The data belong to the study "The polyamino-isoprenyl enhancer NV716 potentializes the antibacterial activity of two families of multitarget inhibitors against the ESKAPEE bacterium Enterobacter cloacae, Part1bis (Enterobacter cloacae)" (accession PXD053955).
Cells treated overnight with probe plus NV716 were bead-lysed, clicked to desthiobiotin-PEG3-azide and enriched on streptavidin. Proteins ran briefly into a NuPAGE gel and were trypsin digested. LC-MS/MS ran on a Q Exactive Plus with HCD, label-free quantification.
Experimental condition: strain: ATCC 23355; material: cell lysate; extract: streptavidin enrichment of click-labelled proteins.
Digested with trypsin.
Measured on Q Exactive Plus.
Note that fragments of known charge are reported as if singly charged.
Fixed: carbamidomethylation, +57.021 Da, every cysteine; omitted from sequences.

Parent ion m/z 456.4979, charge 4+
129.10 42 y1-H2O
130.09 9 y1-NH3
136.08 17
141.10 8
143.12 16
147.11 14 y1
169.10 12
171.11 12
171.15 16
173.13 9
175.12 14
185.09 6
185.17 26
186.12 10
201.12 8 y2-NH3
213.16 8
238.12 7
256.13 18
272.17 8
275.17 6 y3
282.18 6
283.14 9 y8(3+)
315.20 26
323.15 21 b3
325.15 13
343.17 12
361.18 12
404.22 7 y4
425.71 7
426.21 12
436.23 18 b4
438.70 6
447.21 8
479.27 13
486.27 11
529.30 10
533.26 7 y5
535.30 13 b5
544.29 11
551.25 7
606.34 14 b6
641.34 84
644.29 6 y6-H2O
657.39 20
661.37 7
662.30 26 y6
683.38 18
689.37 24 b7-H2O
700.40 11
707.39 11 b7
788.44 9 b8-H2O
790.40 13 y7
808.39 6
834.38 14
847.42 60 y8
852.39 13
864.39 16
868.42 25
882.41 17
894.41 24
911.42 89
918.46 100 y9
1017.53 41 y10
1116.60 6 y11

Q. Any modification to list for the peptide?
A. Modifications to report: none.

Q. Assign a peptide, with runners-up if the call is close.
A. NAHIVATVVAGKEEEGAK
Certainty: 0.99